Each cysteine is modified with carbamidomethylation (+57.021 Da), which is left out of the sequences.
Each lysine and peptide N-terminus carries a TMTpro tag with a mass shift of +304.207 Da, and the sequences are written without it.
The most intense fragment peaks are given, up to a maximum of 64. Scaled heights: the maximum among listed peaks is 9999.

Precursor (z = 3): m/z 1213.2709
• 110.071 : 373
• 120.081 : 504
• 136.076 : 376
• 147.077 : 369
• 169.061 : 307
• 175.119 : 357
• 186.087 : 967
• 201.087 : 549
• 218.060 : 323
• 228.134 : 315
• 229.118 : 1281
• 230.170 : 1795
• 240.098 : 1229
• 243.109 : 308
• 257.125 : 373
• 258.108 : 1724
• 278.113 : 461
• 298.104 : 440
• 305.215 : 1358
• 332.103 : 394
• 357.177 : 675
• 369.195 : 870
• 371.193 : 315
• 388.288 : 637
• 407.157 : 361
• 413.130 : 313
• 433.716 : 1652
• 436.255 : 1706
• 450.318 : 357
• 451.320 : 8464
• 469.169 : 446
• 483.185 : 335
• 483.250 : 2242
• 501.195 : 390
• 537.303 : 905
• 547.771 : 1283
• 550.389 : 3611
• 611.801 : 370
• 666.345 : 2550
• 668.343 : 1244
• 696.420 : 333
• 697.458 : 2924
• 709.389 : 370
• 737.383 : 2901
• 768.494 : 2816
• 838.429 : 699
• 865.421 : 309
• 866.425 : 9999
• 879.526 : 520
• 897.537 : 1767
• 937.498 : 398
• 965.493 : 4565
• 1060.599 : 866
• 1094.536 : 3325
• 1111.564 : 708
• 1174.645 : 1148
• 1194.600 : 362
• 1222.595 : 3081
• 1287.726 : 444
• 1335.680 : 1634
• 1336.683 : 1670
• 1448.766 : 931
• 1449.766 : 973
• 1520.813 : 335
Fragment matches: y1 +K at 451.32, y2 +V at 550.39, y3 +F at 697.46, y4 +A at 768.49, y5 +E at 897.54, y6 +Y at 1060.60, y7 +N at 1174.65, y8 +I at 1287.73, b1 +M at 436.26, b2 +T at 537.30, b3 +E at 666.35, b4 +A at 737.38, b5 +E at 866.43, b6 +V at 965.49, b7 +E at 1094.54, b8 +Q at 1222.60, b9 +L at 1335.68, b10 +L at 1448.77, y5-H2O at 879.53, a4 at 709.39, a5 at 838.43, a6 at 937.50, a8 at 1194.60, internal-GQ at 186.09, internal-EA at 201.09, internal-GC at 218.06, internal-IN at 228.13, internal-EV at 229.12, internal-EQ-H2O at 240.10, internal-ANG at 243.11, internal-AGQ at 257.13, internal-EQ at 258.11, internal-NY at 278.11, internal-NGC at 332.10, internal-VEQ at 357.18, internal-EQL at 371.19, internal-NYE at 407.16, imm F at 120.08, imm Y at 136.08, cleaved tag at 305.22, b9 iso1 at 1336.68, b10 iso1 at 1449.77
First choice: MTEAEVEQLLAGQEDANGCINYEAFVK, secure, 99%
Modified residues: only the fixed ones
Formula: C145[13C]14H251N35[15N]4O53S2
Calculated mass: 3636.7937 Da
Bonds covered: 18 of 26
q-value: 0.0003
Protein: Myosin light chain 4 (MYL4, P12829)
Protein's organism: Homo sapiens

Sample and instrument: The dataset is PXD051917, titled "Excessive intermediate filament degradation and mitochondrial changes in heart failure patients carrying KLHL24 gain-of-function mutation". Origin (species): Homo sapiens. Protein cleavage by trypsin. Recorded with HCD fragmentation (instrument: Orbitrap Exploris 480).